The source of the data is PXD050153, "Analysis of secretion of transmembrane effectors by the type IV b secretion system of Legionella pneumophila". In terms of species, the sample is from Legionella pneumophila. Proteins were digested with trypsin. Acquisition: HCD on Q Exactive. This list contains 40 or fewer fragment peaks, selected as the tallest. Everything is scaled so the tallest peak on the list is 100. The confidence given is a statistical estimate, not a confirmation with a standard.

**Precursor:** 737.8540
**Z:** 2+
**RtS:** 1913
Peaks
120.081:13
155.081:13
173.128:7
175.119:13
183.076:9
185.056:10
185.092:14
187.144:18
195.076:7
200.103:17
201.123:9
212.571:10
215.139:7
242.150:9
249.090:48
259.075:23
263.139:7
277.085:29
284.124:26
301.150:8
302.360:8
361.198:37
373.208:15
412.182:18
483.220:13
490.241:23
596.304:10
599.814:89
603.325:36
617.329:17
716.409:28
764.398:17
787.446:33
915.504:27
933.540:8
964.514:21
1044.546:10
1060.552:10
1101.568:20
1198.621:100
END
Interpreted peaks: 155.081 = internal PG, 175.119 = y1, 200.103 = internal QA, 249.090 = a2, 259.075 = b2-H2O, 277.085 = b2, 284.124 = internal EPG, 361.198 = y2, 412.182 = internal PGEQ, 483.220 = internal PGEQA, 490.241 = y3, 596.304 = internal PGEQAI, 599.814 = y10++, 603.325 = y4, 716.409 = y5, 787.446 = y6, 915.504 = y7, 1044.546 = y8, 1101.568 = y9, 1198.621 = y10
Putative peptide: M(ox)EPGEQAIIEWR, 99%
Mods: oxidation on M1; Formula: C64H99N17O21S; Monoisotopic mass: 1473.6922 Da; Precursor mass error: +0.8 ppm; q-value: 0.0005; Protein: Ubiquinol-cytochrome c reductase iron-sulfur subunit (petA, A0A2S6EVI5); Position in protein: 71-82; Precursor neutral mass: 1473.693 Da; Residues whose order the peaks leave open: M1-E2